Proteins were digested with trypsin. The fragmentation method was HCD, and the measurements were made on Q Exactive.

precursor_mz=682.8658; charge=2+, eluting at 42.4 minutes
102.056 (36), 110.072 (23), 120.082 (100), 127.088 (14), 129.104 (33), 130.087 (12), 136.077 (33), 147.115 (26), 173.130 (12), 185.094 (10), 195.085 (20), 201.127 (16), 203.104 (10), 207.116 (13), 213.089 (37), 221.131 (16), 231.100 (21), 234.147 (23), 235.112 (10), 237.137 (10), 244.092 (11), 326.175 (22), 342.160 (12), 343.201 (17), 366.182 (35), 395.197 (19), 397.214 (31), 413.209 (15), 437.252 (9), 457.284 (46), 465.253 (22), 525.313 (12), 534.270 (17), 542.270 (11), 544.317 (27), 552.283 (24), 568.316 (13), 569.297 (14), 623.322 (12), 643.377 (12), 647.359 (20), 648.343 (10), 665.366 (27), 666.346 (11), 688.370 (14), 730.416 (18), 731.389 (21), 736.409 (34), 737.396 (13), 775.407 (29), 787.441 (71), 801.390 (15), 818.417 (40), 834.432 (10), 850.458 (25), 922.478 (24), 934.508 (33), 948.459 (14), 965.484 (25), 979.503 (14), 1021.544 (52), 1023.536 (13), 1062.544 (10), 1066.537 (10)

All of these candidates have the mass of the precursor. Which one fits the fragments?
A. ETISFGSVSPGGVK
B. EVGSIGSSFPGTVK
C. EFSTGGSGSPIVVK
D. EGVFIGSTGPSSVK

A: ETISFGSVSPGGVK. How many b and y ions match? 9 for A, 1 for B, 1 for C and 1 for D.

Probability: 0.99
What each peak is: [(147.12, "y1 +K"), (457.28, "y5"), (544.32, "y6 +S"), (643.38, "y7 +V"), (730.42, "y8 +S"), (787.44, "y9 +G"), (934.51, "y10 +F"), (1021.54, "y11 +S"), (231.10, "b2 +ET"), (129.10, "y1-H2O"), (130.09, "y1-NH3"), (343.20, "y4-NH3"), (213.09, "b2-H2O"), (326.18, "b3-H2O"), (413.21, "b4-H2O"), (102.06, "a1"), (203.10, "a2"), (120.08, "immonium F")]